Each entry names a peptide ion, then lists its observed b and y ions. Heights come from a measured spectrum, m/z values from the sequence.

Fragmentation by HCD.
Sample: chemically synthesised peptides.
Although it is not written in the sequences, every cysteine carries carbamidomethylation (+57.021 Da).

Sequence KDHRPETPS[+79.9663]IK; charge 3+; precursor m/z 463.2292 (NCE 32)
147.113 → 1000 (y1);
244.129 → 259 (b2);
260.197 → 167 (y2);
481.246 → 148 (b8^2);
432.720 → 130 (b7^2);
537.289 → 93 (b4);
864.432 → 93 (b7);
269.148 → 56 (b4^2);
763.385 → 56 (b6)

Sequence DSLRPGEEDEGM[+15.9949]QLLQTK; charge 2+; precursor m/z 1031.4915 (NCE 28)
973.978 → 1000 (y17^2);
472.251 → 650 (b4);
248.160 → 620 (y2);
376.219 → 540 (y3);
730.802 → 530 (b13^2);
787.344 → 520 (b14^2);
489.303 → 500 (y4);
1063.545 → 310 (y9);
602.387 → 200 (y5);
1128.480 → 200 (b10);
958.439 → 190 (b17^2);
147.113 → 160 (y1);
666.772 → 160 (b12^2);
843.886 → 160 (b15^2);
884.411 → 150 (b8);
934.503 → 120 (y8);
593.255 → 100 (b11^2);
730.446 → 100 (y6);
795.869 → 100 (y14^2);
907.915 → 100 (b16^2);
930.462 → 70 (y16^2);
1332.537 → 70 (b12);
1460.596 → 70 (b13);
873.920 → 60 (y15^2);
626.326 → 40 (b6);
1185.502 → 40 (b11)

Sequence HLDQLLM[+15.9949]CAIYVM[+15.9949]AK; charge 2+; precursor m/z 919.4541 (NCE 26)
251.150 → 1000 (b2);
365.185 → 500 (y3);
627.317 → 500 (y5);
720.404 → 500 (b6);
1211.591 → 500 (b10);
366.177 → 250 (b3);
464.254 → 250 (y4);
607.320 → 250 (b5)

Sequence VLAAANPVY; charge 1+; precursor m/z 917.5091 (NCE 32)
378.202 → 1000 (y3);
284.197 → 540 (b3);
355.234 → 350 (b4);
540.314 → 340 (b6);
492.245 → 280 (y4);
213.160 → 270 (b2);
426.271 → 220 (b5);
281.150 → 120 (y2);
637.367 → 110 (b7);
182.081 → 30 (y1)

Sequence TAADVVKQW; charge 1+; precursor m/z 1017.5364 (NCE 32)
458.225 → 1000 (b5);
359.156 → 770 (b4);
461.251 → 630 (y3);
813.446 → 470 (b8);
557.293 → 290 (b6);
333.156 → 220 (y2);
173.092 → 180 (b2);
560.319 → 160 (y4);
244.129 → 80 (b3);
685.388 → 60 (b7);
659.388 → 40 (y5)